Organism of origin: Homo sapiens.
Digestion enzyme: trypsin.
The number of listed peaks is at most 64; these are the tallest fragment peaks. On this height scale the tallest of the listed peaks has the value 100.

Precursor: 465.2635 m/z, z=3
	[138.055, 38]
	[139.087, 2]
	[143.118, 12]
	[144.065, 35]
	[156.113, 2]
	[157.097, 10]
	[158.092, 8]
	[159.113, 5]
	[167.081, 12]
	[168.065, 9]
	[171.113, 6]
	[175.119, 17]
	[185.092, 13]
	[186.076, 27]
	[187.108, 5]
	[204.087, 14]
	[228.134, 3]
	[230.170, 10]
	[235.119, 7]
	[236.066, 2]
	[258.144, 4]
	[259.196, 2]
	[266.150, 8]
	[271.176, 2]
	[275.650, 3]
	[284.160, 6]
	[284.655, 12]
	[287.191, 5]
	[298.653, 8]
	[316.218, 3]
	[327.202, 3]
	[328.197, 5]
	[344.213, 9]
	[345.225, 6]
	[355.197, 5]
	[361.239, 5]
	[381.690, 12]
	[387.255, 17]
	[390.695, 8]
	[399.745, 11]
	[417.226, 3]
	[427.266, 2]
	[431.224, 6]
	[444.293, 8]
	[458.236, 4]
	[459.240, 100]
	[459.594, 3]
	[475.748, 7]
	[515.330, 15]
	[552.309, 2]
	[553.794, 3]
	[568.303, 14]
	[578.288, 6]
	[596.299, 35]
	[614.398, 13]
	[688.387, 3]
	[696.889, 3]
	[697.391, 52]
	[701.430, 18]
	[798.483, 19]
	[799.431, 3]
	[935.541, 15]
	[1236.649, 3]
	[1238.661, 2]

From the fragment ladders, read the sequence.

Precursor m/z 465.2635, charge 3+, neutral mass 1392.769 Da.

y ladder, read from the C-terminal end, beginning with water plus a proton (19.018):
y1 175.119: +156.101 = R
y3 345.225: +170.106 = maybe A + V, or G + L/I; order not shown
y4 444.293: +99.068 = V
y5 515.330: +71.037 = A
y6 614.398: +99.068 = V
y7 701.430: +87.032 = S
y8 798.483: +97.053 = P
y9 935.541: +137.058 = H
The whole peptide (MH+) lies 458.23 above the last y ion, matching maybe D + N, after taking off the terminal +229.16; order not shown

b ladder, starting at 1.007 for a proton, read from the N-terminus:
b1 287.191: +286.184 = G with the terminal +229.16
b2 344.213: +57.022 = G
b3 459.240: +115.027 = D
b4 596.299: +137.059 = H

Together the steps give [TMT6plex]-GGDHPSVAV[170.106 Da]R, with each open stretch written as its mass.

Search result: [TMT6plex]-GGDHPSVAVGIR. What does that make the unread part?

GI weighs 170.106, for the gap of 170.106.
Its calculated mass is 1392.768 Da, and the precursor gives 1392.769.

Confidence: 99%
Interpreted peaks: 143.118 = internal-VA-CO; 157.097 = internal-VG; 158.092 = y1-NH3; 159.113 = internal-SV-CO; 167.081 = internal-PS-H2O; 171.113 = internal-VA; 175.119 = y1; 185.092 = internal-PS; 187.108 = internal-SV; 228.134 = internal-AVG; 230.170 = tag ion; 235.119 = internal-HP; 258.144 = internal-SVA; 259.196 = a1; 266.150 = internal-PSV-H2O; 271.176 = y2-NH3; 284.160 = internal-PSV; 287.191 = b1; 298.653 = b4^2+; 316.218 = a2; 327.202 = internal-VAVG; 328.197 = y3-NH3; 344.213 = b2; 345.225 = y3; 355.197 = internal-PSVA; 381.690 = b6-H2O^2+; 390.695 = b6^2+; 399.745 = y8^2+; 427.266 = y4-NH3; 431.224 = b7-H2O^2+; 444.293 = y4; 459.240 = b3; 475.748 = b8^2+; 515.330 = y5; 553.794 = b10^2+; 568.303 = a4; 578.288 = b4-H2O; 596.299 = b4; 614.398 = y6; 697.391 = parent^2+; 701.430 = y7; 798.483 = y8; 935.541 = y9